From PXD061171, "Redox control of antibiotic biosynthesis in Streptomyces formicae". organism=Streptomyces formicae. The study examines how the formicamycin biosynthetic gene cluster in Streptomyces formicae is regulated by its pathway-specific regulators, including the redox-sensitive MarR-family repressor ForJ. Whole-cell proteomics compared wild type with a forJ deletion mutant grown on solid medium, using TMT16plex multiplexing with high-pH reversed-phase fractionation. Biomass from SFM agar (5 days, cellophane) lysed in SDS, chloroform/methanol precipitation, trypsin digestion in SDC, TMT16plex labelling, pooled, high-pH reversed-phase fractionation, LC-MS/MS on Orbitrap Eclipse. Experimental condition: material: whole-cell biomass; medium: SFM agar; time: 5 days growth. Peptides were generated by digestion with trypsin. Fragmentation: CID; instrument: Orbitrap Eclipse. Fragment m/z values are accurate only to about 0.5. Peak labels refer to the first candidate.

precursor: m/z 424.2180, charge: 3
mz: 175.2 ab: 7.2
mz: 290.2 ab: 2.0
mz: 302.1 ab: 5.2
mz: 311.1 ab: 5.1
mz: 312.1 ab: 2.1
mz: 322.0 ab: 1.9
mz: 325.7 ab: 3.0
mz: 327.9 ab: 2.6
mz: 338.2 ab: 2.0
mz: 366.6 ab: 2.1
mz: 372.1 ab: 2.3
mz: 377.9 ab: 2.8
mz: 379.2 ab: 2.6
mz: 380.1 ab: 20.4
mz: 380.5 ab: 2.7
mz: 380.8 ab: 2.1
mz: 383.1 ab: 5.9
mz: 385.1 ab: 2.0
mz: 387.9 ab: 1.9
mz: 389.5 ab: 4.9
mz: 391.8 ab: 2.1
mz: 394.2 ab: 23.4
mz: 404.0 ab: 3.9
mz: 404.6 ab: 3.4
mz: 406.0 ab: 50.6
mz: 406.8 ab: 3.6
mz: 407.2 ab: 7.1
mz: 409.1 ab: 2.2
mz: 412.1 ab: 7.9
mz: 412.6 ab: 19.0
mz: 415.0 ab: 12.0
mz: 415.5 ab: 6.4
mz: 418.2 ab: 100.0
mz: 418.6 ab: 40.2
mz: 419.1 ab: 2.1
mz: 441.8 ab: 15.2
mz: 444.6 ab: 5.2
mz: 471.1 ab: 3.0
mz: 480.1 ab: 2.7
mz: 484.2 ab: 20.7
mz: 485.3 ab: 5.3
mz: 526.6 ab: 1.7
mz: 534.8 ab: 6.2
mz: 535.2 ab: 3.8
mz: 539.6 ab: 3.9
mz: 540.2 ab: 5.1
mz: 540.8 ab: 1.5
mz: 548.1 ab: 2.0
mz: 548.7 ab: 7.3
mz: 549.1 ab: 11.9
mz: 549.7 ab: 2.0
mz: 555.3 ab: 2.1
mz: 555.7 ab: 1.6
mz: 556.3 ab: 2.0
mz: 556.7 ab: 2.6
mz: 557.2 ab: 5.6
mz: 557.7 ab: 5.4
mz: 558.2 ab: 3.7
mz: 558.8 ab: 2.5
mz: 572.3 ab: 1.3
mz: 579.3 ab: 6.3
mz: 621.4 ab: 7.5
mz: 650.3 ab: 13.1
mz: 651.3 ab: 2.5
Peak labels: [(175.2, "y1"), (383.1, "y3"), (484.2, "y4"), (621.4, "y5"), (579.3, "b2"), (650.3, "b3"), (394.2, "b4²⁺"), (549.1, "b7²⁺"), (418.2, "parent-H2O³⁺"), (485.3, "y4 13C"), (651.3, "b3 13C")]
Putative peptide: [+304.2071]-C[+57.0215]NAHTAHR (99%)
Modified residues: a TMTpro tag on the N-terminus and carbamidomethylation on C1
Bond coverage: 5 of 7
Organism: Streptomyces formicae
Neutral mass: 1269.632 Da
Stretches of unproven order: C1-N2, A6-H7